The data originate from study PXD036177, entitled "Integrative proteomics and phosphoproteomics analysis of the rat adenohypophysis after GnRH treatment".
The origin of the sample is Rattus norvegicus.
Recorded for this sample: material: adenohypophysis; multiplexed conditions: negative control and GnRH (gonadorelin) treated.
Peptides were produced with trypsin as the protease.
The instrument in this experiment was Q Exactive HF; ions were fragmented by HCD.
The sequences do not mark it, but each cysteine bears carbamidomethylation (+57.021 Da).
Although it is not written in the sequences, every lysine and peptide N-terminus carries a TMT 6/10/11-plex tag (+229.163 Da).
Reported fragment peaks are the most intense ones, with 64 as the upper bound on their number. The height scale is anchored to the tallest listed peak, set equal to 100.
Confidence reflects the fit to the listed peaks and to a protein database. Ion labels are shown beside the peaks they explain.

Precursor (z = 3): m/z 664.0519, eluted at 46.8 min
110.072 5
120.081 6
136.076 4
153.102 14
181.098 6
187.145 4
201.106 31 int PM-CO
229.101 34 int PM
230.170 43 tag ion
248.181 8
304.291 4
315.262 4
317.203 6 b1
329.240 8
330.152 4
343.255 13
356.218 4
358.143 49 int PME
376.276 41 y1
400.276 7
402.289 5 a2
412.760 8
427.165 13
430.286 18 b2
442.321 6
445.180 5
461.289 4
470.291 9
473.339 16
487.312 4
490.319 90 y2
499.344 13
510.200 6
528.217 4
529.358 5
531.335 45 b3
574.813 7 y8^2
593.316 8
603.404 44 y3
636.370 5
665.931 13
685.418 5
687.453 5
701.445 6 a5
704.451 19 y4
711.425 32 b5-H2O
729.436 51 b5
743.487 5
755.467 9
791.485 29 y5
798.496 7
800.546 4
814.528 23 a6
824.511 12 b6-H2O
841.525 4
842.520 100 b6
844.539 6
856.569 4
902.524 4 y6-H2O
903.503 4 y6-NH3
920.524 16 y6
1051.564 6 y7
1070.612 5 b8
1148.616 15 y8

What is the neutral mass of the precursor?
1989.134 Da, found by subtracting 1.00728 from the m/z and multiplying the difference by 3.

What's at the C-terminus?
Lysine (K).

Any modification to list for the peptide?
Nope.

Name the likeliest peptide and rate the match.
  SLTPTLPMESTLNK (near certain, 99%)

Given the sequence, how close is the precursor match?
Expected m/z 664.0480; deviation +5.9 ppm.

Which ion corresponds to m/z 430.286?
That's b2 at m/z 430.286, in other words the first 2 residues (SL), charge 1+.

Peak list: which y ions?
y1, y2, y3, y4, y5, y6, y7 and y8.